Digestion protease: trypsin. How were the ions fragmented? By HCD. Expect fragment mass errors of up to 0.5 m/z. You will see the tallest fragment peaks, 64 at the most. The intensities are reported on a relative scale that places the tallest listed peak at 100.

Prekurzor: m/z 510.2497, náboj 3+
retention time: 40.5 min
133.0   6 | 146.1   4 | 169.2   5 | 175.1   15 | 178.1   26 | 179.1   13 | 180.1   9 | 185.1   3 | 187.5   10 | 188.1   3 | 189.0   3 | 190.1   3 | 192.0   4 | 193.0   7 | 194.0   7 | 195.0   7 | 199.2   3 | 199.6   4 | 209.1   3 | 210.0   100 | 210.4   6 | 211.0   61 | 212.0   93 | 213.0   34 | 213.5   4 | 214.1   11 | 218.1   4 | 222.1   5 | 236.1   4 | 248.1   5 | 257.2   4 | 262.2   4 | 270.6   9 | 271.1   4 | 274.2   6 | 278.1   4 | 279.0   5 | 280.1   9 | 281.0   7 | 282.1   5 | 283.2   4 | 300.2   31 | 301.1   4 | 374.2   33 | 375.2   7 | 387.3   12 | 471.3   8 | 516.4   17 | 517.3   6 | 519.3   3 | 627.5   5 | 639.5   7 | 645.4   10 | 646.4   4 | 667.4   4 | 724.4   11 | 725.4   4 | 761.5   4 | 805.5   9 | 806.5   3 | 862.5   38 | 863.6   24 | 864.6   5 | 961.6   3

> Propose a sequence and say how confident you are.
(cam)-C(cam)RPPVGC(cam)EELVR, fairly confident, 90%

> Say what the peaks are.
862.5 [y7], 374.2 [b2], 863.6 [y7 isotope], 516.4 [y4], 175.1 [y1], 387.3 [y3], 724.4 [b6], 645.4 [y5], 187.5 [b2^2+], 805.5 [y6], 471.3 [b3], 375.2 [b2 isotope], 639.5 [a5], 274.2 [y2], 517.3 [y4 isotope], 627.5 [y5-18], 236.1 [b3^2+], 667.4 [b5], 646.4 [y5 isotope], 218.1 [b1], 257.2 [y2-17], 725.4 [b6 isotope], 961.6 [y8], 806.5 [y6 isotope]

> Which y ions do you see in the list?
y1, y2, y3, y4, y5, y6, y7 and y8.

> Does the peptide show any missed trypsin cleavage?
No, none.

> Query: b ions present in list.
b1, b2, b3, b5 and b6.

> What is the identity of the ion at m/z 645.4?
The ion y5 gives the peak at m/z 645.4; it corresponds to the last 5 residues (EELVR), charge 1+.